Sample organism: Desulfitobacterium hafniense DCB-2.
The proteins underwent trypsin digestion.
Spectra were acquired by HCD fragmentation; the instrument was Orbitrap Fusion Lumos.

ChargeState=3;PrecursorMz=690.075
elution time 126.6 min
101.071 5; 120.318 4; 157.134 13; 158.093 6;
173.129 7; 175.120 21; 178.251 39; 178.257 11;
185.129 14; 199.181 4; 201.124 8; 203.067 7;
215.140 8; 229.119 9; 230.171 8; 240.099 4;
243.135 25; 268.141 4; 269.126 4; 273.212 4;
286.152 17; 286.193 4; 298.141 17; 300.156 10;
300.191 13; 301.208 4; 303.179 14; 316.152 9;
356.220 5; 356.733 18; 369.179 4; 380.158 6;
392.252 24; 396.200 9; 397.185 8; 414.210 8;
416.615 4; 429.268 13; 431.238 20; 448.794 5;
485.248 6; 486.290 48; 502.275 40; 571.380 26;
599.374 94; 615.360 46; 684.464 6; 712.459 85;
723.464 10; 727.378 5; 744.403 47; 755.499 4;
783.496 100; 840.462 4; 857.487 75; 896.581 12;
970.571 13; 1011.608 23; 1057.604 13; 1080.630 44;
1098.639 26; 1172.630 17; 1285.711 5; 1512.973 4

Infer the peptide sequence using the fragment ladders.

Given a precursor m/z of 690.075 and a charge of 3+, the neutral mass equals 2067.203 Da.

y ladder from the C-terminus, baseline water + proton = 19.018:
y1 175.120: +156.102 = R
y2 303.179: +128.059 = Q
y3 431.238: +128.059 = Q
y4 502.275: +71.037 = A
y5 615.360: +113.085 = L/I
y6 744.403: +129.043 = E
y7 857.487: +113.084 = L/I
y8 970.571: +113.084 = L/I
y9 1057.604: +87.033 = S
y10 1172.630: +115.026 = D
y11 1285.711: +113.081 = L/I
Taking the last y ion from MH+ leaves 782.50 = an unread stretch

Series: b; read from: N-terminus; start: a proton (1.007):
b1 301.208: +300.201 = A with the terminal +229.16
b2 429.268: +128.060 = Q
b3 486.290: +57.022 = G
b4 599.374: +113.084 = L/I
b5 712.459: +113.085 = L/I
b6 783.496: +71.037 = A
b7 896.581: +113.085 = L/I
b8 1011.608: +115.027 = D
b9 1098.639: +87.031 = S

The matching peptide is (tmt)-AQGLLALDSILEIAQQR; 2067.189 Da is its calculated mass. Telling L from I takes more than these masses.

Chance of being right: 0.99
Peak assignments: 175.120: y_1; 303.179: y_2; 431.238: y_3; 502.275: y_4; 615.360: y_5; 744.403: y_6; 857.487: y_7; 970.571: y_8; 1057.604: y_9; 1172.630: y_10; 1285.711: y_11; 301.208: b_1; 429.268: b_2; 486.290: b_3; 599.374: b_4; 712.459: b_5; 783.496: b_6; 896.581: b_7; 1011.608: b_8; 1098.639: b_9; 158.093: y_1-NH3; 286.152: y_2-NH3; 414.210: y_3-NH3; 485.248: y_4-NH3; 727.378: y_6-NH3; 840.462: y_7-NH3; 1080.630: b_9-H2O; 273.212: a_1; 571.380: a_4; 684.464: a_5; 755.499: a_6; 157.134: int LA-CO; 173.129: int SI-CO; 185.129: int LA; 201.124: int SI; 203.067: int DS; 215.140: int LE-CO; 229.119: int LD; 243.135: int LE; 298.141: int LDS-H2O; 300.156: int ALD; 316.152: int LDS; 356.220: int ILE; 101.071: imm. Q; 230.171: whole tag